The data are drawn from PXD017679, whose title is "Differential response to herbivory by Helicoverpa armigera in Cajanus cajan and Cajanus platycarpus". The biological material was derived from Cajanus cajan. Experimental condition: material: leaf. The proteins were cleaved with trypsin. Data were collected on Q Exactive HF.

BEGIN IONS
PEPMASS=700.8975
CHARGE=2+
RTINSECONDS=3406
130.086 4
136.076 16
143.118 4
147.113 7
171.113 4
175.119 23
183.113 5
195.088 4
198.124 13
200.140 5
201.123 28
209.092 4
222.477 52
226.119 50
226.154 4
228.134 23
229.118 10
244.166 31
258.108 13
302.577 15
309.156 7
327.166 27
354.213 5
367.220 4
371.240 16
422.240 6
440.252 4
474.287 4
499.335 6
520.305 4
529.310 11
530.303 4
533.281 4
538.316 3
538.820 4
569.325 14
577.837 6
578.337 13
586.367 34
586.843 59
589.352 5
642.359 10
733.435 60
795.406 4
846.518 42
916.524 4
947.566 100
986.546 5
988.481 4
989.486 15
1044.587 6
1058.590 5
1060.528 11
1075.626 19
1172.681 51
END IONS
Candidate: VEPQTLFSKPVR
Est. probability: 99%
Other candidates: n/a
Chemical formula: C64H105N17O18
Monoisotopic mass: 1399.7823 Da
Share of listed intensity explained: 68%
Bonds covered: 9 of 11
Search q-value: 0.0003
Ion assignments: y1 = 175.12; y3 = 371.24; y4 = 499.34; y5 = 586.37; y6 = 733.44; y6^2+ = 367.22; y7 = 846.52; y8 = 947.57; y8^2+ = 474.29; y9 = 1075.63; y9^2+ = 538.32; y10 = 1172.68; y10^2+ = 586.84; b2 = 229.12; y3-NH3 = 354.21; y9-NH3 = 1058.59; y9-H2O^2+ = 529.31; y10-H2O^2+ = 577.84; y11-H2O^2+ = 642.36; a2 = 201.12; PQ-CO internal = 198.12; PQ internal = 226.12; KP internal = 226.15; PQT-H2O internal = 309.16; PQT internal = 327.17; PQTL internal = 440.25; y9^2+ 13C = 538.82